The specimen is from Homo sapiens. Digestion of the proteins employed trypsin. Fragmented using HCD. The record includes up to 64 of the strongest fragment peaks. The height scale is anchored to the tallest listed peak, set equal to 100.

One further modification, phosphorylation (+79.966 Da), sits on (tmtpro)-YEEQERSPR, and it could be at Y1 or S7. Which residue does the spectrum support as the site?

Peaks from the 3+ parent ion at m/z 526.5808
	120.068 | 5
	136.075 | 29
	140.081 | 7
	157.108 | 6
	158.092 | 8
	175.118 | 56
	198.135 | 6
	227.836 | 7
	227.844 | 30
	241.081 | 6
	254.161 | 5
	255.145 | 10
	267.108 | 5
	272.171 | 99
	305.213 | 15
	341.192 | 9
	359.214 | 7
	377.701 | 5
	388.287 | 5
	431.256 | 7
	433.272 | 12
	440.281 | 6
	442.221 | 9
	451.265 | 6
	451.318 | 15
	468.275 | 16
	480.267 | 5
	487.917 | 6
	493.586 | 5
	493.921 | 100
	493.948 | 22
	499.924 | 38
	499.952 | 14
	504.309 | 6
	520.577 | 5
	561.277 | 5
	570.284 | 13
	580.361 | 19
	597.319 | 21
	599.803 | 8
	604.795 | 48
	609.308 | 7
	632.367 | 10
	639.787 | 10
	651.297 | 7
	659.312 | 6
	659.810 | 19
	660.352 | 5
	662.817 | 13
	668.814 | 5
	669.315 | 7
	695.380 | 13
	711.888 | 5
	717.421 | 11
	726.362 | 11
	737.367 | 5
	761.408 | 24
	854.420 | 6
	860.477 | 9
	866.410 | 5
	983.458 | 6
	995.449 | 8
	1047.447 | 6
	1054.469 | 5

The peptide is (tmtpro)-YEEQERS(ph)PR, with the modification on S7. Fits S7, not Y1: b1 at 468.275, b6^2 at 570.284 and b2 at 597.319.

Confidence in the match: confident, 99%
Matched peaks:
* 493.921 = p-98^3
* 272.171 = y2
* 175.118 = y1
* 604.795 = b7-98^2
* 136.075 = imm(Y)
* 597.319 = b2
* 468.275 = b1
* 305.213 = intact tag
* 570.284 = b6^2
* 726.362 = b3
* 255.145 = y2-17
* 341.192 = y3-98
* 442.221 = y7-98^2
* 158.092 = y1-17
* 440.281 = a1
* 854.420 = b4
* 157.108 = y1-18
* 983.458 = b5
* 561.277 = b6-18^2
* 254.161 = y2-18
* 377.701 = y6-98^2
* 520.577 = p-18^3